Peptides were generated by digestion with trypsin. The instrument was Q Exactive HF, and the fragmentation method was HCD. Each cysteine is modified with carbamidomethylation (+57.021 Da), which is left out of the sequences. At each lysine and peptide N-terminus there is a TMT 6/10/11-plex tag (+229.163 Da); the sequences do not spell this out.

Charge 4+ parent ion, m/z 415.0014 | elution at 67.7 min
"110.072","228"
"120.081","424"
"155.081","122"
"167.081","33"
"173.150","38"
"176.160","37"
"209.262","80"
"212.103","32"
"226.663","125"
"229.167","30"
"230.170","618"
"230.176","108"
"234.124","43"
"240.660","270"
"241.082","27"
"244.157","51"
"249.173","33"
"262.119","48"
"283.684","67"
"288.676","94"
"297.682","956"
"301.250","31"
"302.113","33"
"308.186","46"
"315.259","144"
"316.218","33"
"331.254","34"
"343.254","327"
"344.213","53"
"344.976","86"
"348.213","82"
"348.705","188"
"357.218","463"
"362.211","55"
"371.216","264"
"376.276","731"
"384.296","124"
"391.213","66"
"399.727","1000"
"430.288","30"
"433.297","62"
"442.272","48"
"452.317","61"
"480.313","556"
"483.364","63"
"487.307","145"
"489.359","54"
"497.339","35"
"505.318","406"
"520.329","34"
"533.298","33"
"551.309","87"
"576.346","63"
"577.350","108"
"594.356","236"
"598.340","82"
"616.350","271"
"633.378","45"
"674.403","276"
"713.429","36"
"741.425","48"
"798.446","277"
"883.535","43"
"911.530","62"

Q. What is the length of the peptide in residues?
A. Residues: 10.

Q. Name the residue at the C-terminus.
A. K (lysine).

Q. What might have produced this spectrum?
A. IHNFGLIQEK, 0.99

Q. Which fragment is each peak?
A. immonium H = 110.072; immonium F = 120.081; cleaved tag = 230.170; int NF-CO = 234.124; b2++ = 240.660; y2-H2O++ = 244.157; int NF = 262.119; b3-H2O++ = 288.676; b3++ = 297.682; y3-H2O++ = 308.186; a1 = 315.259; b1 = 343.254; b4-H2O++ = 362.211; b4++ = 371.216; y1 = 376.276; b5-NH3++ = 391.213; b5++ = 399.727; a2 = 452.317; b2 = 480.313; y2-H2O = 487.307; y2 = 505.318; b3-H2O = 576.346; b3 = 594.356; y3-NH3 = 616.350; y3 = 633.378; a4 = 713.429; b4 = 741.425; b5 = 798.446; a6 = 883.535; b6 = 911.530